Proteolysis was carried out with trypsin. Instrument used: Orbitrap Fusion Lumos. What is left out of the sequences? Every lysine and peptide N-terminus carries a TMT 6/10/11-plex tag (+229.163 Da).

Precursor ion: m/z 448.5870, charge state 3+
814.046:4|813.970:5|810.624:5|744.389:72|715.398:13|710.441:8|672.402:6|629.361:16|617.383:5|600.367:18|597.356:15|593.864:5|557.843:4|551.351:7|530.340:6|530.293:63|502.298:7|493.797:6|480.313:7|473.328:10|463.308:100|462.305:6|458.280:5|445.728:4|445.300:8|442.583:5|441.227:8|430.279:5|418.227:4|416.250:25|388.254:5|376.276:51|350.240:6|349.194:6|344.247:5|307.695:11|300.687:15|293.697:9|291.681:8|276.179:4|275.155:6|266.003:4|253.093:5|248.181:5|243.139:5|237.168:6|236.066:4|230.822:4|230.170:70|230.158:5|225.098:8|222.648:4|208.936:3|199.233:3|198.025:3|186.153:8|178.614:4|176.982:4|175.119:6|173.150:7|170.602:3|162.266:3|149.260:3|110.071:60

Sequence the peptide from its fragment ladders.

The precursor is at m/z 448.5870, its charge is 3+, and its neutral mass is 1342.739 Da.

y ladder as read from the C-terminus, with water plus a proton (19.018) as the base:
y1 376.276: +357.258 = K(+229.16)
y2 463.308: +87.032 = S
y3 600.367: +137.059 = H
y4 715.398: +115.031 = D
Taking the last y ion from MH+ leaves 628.35 = an open gap

b series | from N-terminus | start H+ (1.007):
b1 416.250: +415.243 = W with the terminal +229.16
b2 530.293: +114.043 = N
b3 629.361: +99.068 = V
b4 744.389: +115.028 = D
(MH+ - H2O) less the final b ion: 581.35 = an open gap

The peptide assignment is WNVDHSK, for which the calculated mass is 1342.740 Da.

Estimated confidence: 0.99
Fragment ions:
m/z 463.308: y2
m/z 744.389: b4
m/z 230.170: cleaved tag
m/z 530.293: b2
m/z 110.071: immonium H
m/z 376.276: y1
m/z 416.250: b1
m/z 600.367: y3
m/z 629.361: b3
m/z 300.687: y3 2+
m/z 715.398: y4
m/z 291.681: y3-H2O 2+
m/z 225.098: internal-HS
m/z 441.227: b5 2+
m/z 445.300: y2-H2O
m/z 502.298: a2
m/z 349.194: y4-H2O 2+
m/z 253.093: internal-DH
m/z 388.254: a1
m/z 442.583: precursor-H2O 3+